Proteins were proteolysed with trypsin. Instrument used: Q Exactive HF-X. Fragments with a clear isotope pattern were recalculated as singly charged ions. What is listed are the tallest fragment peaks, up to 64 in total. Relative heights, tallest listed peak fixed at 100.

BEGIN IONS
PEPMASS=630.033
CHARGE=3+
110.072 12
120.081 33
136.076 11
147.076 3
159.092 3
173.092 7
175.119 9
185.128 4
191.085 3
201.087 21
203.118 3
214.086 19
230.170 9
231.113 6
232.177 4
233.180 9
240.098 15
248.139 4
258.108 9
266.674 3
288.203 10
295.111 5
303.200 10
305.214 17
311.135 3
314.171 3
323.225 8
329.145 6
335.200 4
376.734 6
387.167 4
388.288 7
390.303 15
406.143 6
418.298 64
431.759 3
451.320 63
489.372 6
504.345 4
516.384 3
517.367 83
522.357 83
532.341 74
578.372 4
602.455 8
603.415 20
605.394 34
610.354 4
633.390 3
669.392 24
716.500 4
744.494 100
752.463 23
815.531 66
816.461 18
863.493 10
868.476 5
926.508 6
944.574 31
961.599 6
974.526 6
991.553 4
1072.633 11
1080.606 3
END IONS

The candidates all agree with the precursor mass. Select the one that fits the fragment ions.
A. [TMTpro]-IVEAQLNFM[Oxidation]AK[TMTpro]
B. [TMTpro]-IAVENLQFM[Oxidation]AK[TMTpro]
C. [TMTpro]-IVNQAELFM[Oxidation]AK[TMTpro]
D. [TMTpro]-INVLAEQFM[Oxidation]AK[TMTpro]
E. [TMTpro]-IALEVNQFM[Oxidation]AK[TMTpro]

D: [TMTpro]-INVLAEQFM[Oxidation]AK[TMTpro].

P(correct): 0.99
Explained peaks:
- 120.08: imm F
- 173.09: int AE-CO
- 185.13: int LA
- 201.09: int AE
- 240.10: int EQ-H2O
- 258.11: int EQ
- 295.11: int FM[Oxidation]
- 303.20: y3-CH4SO++
- 305.21: intact tag
- 311.14: int AEQ-H2O
- 314.17: int LAE
- 329.15: int AEQ
- 335.20: y3++
- 390.30: a1
- 418.30: b1
- 451.32: y1
- 504.35: a2
- 522.36: y2
- 532.34: b2
- 603.42: a3
- 605.39: y3-CH4SO
- 669.39: y3
- 716.50: a4
- 744.49: b4
- 752.46: y4-CH4SO
- 815.53: b5
- 816.46: y4
- 944.57: b6
- 1072.63: b7
- 1080.61: y7-CH4SO